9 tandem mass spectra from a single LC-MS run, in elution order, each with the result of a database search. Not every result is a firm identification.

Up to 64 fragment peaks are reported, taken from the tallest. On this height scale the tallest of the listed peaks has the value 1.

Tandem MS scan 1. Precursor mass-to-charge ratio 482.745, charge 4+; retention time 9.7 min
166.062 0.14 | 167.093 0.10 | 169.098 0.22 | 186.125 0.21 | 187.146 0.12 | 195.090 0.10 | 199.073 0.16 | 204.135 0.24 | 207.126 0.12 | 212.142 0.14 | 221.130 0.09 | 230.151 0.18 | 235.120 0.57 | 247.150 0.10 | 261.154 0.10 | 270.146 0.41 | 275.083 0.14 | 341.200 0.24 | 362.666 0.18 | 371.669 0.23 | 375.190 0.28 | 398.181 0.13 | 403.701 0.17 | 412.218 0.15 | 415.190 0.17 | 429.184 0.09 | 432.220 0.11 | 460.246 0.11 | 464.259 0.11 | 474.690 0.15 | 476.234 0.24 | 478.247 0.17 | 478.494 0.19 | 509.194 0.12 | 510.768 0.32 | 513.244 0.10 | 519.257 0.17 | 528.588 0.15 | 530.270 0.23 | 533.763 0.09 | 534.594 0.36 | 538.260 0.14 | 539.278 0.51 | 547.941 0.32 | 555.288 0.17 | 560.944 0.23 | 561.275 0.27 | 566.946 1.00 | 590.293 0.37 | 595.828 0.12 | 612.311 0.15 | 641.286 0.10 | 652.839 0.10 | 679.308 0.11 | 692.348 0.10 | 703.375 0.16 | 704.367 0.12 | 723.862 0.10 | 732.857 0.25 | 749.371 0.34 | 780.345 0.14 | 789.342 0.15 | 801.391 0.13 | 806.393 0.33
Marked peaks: y15^3 566.946, int. PH 235.120, y10^2 539.278, y14^3 534.594, y6 749.371, y7 806.393, y9^2 510.768, y6^2 375.190, y13^2 732.857, y2 204.135, y10-H2O^2 530.270, y2-H2O 186.125, parent-NH3^4 478.494, b2 230.151, y7^2 403.701, parent-H2O^4 478.247, y5 612.311, int. C(+57.02)N 275.083, b2-H2O 212.142, y14^2 801.391, int. PH-CO 207.126, int. PHC(+57.02)N 509.194, y8^2 460.246, b4 464.259, int. GH 195.090, y12^2 652.839, y4 513.244, int. GH-CO 167.093
Ranked matches: {"TKPHC(+57.02)NIGTIGHVD(+57.02)HGK": "60%", "TKPHC(+57.02)NIGTIGHVDH(+57.02)GK": "10%"}
Observed mass: 1926.951 Da

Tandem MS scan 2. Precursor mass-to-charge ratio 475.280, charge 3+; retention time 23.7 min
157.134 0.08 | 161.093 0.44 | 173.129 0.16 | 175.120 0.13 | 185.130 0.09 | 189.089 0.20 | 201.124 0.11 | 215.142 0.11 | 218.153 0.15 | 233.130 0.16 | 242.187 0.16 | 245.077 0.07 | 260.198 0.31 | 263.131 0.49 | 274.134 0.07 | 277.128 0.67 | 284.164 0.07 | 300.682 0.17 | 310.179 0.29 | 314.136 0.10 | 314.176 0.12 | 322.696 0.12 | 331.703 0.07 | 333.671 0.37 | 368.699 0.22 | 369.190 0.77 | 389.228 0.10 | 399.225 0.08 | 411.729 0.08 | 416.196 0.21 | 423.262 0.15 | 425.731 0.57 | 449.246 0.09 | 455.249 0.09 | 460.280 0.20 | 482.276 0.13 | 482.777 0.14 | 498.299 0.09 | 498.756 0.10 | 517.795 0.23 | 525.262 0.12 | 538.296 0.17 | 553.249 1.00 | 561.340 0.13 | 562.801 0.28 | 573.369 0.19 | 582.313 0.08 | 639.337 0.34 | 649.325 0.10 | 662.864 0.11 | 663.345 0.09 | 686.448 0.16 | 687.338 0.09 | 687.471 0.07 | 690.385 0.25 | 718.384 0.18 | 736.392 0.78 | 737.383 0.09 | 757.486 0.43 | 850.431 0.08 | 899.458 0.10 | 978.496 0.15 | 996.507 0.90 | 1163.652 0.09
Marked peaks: b5 553.249, b7^2 369.190, b5^2 277.128, b8^2 425.731, y7 757.486, b6^2 333.671, y2 260.198, b10^2 517.795, b4 416.196, y4 460.280, y5 573.369, y2-H2O 242.187, y6 686.448, b9^2 isotope 482.777, b9^2 482.276, int. IAE 314.176, b7 737.383, b11^2 582.313
Ranked matches: {"RDSGHIALIAEIK as its M+1 isotope": "90%"}
Elemental formula: C62H107N19O19
Intensity explained: 42%
Protein: Indole-3-glycerol phosphate synthase (trpC, A0A1I3Y7X8)
Protein positions: 49-61
Observed mass: 1422.818 Da (M+1 peak)

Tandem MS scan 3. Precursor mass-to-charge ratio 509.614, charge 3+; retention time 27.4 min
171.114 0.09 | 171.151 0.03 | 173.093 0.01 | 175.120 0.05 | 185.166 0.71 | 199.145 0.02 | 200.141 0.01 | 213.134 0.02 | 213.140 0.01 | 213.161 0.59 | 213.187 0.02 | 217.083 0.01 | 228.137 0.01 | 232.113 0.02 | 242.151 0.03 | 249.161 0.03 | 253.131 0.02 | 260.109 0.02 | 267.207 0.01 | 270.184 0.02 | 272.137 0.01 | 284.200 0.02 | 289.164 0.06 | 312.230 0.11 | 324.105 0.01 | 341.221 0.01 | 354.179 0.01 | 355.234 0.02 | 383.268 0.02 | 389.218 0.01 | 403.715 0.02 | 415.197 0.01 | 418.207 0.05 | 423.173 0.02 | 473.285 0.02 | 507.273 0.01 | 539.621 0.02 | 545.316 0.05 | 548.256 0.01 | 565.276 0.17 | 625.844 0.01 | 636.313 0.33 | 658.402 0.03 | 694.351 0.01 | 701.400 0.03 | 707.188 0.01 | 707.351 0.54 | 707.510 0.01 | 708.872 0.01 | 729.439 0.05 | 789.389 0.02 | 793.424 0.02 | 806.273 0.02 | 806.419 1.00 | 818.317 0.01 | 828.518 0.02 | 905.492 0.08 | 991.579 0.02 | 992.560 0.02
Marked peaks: y6 729.439, y4 545.316, y1 175.120, a2 249.161, y5 658.402, y8 991.579, y7 828.518, y10^2 625.844
Ranked matches: {"LYC(+57.02)VYVAIGQK(+57.02)R": "40%"}
Observed mass: 1525.820 Da

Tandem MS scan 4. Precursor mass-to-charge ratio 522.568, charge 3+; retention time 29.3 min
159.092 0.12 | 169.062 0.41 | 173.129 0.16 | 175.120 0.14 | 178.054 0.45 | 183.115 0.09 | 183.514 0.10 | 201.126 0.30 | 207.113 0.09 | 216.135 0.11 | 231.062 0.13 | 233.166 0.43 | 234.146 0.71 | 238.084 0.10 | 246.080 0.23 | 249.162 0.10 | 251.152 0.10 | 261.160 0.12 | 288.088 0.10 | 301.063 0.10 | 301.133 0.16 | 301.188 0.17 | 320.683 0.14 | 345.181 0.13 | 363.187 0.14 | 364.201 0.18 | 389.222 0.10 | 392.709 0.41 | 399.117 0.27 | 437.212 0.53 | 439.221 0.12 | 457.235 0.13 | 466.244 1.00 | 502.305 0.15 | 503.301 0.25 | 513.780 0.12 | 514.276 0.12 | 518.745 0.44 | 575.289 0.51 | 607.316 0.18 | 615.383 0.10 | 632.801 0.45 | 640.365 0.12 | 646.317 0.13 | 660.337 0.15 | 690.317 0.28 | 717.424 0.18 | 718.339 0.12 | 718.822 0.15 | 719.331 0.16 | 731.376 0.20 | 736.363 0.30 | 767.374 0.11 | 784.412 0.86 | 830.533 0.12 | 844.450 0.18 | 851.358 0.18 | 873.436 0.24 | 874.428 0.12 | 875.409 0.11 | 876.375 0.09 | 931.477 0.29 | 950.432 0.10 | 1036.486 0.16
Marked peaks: y2 234.146, y7^2 437.212, y9^2 575.289, y10^2 632.801, y8^2 518.745, b2-H2O 169.062, y6 736.363, y11^2 690.317, b4-H2O 399.117, y5 607.316, y6-NH3 719.331, y8 1036.486, y12^2 718.822, y3 363.187, y3-H2O 345.181, y6-H2O 718.339, y2-H2O 216.135
Ranked matches: {"EGN(+0.98)DLYHEMIESK": "90%"}
Elemental formula: C66H100N16O26S
Intensity explained: 35%
Protein: ATP synthase subunit beta (atpD, A0A1I4AJR2)
Protein positions: 192-204
Observed mass: 1564.682 Da

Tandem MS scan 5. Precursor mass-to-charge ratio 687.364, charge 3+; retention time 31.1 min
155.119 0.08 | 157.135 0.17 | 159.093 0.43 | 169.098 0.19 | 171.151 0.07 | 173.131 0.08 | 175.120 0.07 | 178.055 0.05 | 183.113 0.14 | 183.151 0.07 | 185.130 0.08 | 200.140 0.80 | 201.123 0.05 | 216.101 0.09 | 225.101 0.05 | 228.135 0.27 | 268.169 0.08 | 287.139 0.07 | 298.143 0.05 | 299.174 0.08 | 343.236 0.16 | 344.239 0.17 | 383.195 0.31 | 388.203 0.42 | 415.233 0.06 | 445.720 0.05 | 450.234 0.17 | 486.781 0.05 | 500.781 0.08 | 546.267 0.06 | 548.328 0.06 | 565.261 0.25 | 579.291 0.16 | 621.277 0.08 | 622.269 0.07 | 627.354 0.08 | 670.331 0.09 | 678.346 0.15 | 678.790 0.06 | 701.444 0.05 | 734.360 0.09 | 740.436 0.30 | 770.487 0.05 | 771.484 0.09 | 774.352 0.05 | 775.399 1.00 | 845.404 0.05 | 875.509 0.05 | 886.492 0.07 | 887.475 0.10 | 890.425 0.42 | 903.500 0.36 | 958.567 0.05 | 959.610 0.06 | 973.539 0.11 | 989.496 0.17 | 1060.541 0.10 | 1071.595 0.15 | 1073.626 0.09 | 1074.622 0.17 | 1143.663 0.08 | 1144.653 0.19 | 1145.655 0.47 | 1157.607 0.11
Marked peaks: y7 775.399, y7^2 388.203, y8 890.425, b8 903.500, int. PAVD 383.195, b7 740.436, y5 565.261, int. PA 169.098, y4 450.234, y9 989.496, a2 157.135, y11^2 579.291, b10 1071.595, y6 678.346, y10 1060.541, b6 627.354, b2 185.130, int. PAV 268.169, b9^2 500.781, y1 175.120, a8 875.509, y8^2 445.720
Ranked matches: {"AIAEK(+57.02)GIYPAVDPLDSTSR": "45%", "AIAE(+57.02)KGIYPAVDPLDSTSR": "25%"}
Observed mass: 2059.070 Da

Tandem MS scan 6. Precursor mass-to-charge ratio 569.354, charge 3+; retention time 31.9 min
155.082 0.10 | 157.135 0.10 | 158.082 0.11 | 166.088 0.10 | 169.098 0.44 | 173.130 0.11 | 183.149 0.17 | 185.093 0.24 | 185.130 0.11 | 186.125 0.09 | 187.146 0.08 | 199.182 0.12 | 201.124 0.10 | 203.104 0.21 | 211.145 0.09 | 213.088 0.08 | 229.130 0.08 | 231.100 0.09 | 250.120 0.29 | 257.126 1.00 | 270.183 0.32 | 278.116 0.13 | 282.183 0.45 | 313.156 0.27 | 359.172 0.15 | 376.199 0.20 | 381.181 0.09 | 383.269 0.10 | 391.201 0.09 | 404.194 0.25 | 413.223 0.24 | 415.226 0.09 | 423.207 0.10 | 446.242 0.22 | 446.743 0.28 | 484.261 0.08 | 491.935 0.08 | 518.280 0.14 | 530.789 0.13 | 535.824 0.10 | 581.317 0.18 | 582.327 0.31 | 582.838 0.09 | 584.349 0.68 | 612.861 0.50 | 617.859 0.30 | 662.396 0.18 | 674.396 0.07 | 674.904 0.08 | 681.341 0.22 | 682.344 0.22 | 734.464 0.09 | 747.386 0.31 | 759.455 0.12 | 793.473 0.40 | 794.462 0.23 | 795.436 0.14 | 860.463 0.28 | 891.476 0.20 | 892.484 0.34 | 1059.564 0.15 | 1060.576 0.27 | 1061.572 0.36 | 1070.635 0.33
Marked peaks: y11^2 584.349, y12^2 612.861, y10 1070.635, b3 270.183, b13^2 617.859, y13^2 662.396, y10^2 535.824, b4 383.269, y2-NH3 229.130
Ranked matches: {"GVLLVGPPGTGK(+57.02)TLLAR": "35%"}
Observed mass: 1705.040 Da

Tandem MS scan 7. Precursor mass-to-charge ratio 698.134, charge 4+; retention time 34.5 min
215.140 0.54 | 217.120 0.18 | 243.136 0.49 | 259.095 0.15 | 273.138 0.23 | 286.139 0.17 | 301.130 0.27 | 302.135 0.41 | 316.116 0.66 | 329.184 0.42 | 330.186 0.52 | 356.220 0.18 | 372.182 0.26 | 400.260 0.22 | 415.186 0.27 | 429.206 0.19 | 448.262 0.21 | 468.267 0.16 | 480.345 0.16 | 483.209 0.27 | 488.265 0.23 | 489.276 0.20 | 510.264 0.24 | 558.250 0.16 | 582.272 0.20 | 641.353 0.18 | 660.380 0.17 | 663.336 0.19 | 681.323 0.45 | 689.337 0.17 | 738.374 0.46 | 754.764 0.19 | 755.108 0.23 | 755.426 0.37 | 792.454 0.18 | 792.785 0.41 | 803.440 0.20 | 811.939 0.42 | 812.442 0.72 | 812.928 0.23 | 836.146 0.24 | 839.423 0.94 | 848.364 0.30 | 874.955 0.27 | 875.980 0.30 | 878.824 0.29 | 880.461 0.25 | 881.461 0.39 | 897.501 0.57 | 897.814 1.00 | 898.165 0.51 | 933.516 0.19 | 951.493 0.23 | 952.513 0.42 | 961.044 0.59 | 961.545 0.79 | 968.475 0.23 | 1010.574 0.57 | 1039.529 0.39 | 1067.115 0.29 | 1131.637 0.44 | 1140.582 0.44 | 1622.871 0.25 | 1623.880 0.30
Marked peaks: y7 839.423, y17^2 isotope 961.545, y14^2 isotope 812.442, int. GEE 316.116, y17^2 961.044, y24^3 897.501, y18^2 1010.574, y6 738.374, y10 1140.582, y20^2 1131.637, y17-NH3^2 952.513, y14^2 811.939, y21^3 isotope 792.785, y9 1039.529, y14 isotope 1623.880, y15^2 875.980, y19^2 1067.115, b4 415.186, int. EEI 372.182, y14 1622.871, b5-H2O 510.264, y4 582.272, y14-NH3^2 803.440, y20^3 754.764, y5-H2O 663.336, int. IEI 356.220, y21^3 792.454, b3 286.139
Ranked matches: {"VGEEIEIVGLKPTVK(+57.02)TTVTGVEMFR": "70%"}
Observed mass: 2788.507 Da

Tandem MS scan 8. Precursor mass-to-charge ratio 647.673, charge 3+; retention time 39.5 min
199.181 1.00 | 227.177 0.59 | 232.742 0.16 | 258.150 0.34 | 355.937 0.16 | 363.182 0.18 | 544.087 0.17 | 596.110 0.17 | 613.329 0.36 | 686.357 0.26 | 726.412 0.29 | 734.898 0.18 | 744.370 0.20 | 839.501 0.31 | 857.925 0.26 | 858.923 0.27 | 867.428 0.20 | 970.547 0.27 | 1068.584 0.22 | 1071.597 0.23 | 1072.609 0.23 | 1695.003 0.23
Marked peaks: a2 199.181, b2 227.177, y5 613.329, y7 839.501, y6 726.412, y8 970.547, y16^2 857.925, y13^2 686.357, y9 isotope 1072.609, y9 1071.597, y3 363.182
Ranked matches: {"LILDDGGDATMLIHLGMR": "90%"}
Elemental formula: C83H141N23O26S2
Intensity explained: 64%
Protein: Adenosylhomocysteinase (ahcY, A0A1I3XGZ6)
Protein positions: 129-146
Observed mass: 1939.997 Da

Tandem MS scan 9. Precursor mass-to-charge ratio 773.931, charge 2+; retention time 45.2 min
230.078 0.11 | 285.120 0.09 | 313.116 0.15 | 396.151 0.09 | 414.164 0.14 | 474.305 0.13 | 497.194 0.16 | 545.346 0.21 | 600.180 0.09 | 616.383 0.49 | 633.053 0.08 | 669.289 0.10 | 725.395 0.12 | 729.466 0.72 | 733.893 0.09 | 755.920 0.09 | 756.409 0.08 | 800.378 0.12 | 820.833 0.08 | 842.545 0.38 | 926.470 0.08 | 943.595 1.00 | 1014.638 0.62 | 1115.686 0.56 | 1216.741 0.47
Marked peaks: y9 943.595, y7 729.466, y10 1014.638, y11 1115.686, y6 616.383, y12 1216.741, y8 842.545, y5 545.346, b4-H2O 313.116, b5-H2O 414.164, y4 474.305, b9-H2O 800.378, b3 230.078
Ranked matches: {"GDGTTTATILAASIVR": "99%"}
Elemental formula: C65H115N19O24
Intensity explained: 82%
Protein: Chaperonin GroEL (groEL, A0A1I3WV62)
Protein positions: 86-101
Observed mass: 1545.847 Da

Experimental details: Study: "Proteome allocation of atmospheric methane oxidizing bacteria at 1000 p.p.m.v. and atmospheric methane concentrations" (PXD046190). Species listed for the study: Methylocystis rosea SV97 and Methylocapsa palsarum. Experimental condition: strain: MG08; material: cells from filter culture. Digestion enzyme: trypsin. Tandem mass spectra were obtained on Orbitrap Exploris 480 by means of HCD fragmentation.